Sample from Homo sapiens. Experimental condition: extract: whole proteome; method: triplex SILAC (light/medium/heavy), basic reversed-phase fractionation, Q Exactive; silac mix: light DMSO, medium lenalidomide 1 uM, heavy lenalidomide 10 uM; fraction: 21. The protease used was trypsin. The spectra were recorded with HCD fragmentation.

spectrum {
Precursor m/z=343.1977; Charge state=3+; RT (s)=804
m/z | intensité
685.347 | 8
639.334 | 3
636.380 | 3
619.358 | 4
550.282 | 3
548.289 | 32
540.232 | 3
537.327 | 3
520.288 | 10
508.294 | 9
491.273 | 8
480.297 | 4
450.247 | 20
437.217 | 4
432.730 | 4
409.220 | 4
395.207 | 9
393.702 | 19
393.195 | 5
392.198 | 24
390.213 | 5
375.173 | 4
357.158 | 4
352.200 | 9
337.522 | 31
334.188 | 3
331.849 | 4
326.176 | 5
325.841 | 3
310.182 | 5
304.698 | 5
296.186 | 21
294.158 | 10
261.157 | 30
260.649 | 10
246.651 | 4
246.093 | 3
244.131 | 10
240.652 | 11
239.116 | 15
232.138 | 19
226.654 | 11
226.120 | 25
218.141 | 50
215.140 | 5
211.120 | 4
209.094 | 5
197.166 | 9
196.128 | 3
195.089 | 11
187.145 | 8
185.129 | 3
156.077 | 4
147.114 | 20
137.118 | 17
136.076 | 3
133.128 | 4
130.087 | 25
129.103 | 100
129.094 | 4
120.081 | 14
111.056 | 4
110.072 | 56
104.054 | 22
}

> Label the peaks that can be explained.
147.114 is y1; 261.157 is y2; 392.198 is y3; 491.273 is y4; 548.289 is y5; 685.347 is y6; 393.702 is y7 2+; 450.247 is y8 2+; 480.297 is b4; 240.652 is b4 2+; 636.380 is b6; 129.103 is y1-H2O; 130.087 is y1-NH3; 244.131 is y2-NH3; 375.173 is y3-NH3; 232.138 is b4-NH3 2+; 520.288 is b5-NH3; 260.649 is b5-NH3 2+; 619.358 is b6-NH3; 310.182 is b6-NH3 2+; 432.730 is b8-NH3 2+; 337.522 is p-NH3 3+; 187.145 is int. LT-CO; 195.089 is int. HG; 211.120 is int. TH-CO; 215.140 is int. LT; 239.116 is int. TH; 246.093 is int. MN; 294.158 is int. HGV; 334.188 is int. LTH-H2O; 352.200 is int. LTH; 395.207 is int. THGV; 409.220 is int. LTHG; 104.054 is M immonium; 110.072 is H immonium

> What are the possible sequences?
KLTHGVMNK - 0.99

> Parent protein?
Histone-lysine N-methyltransferase SETD2 (SETD2, Q9BYW2), residues 2511 to 2519.

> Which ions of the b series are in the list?
b4 and b6.

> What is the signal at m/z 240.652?
m/z 240.652 is identified as b4 2+, representing the first 4 residues (KLTH), charge 2+.

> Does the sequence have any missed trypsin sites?
1, located after K1.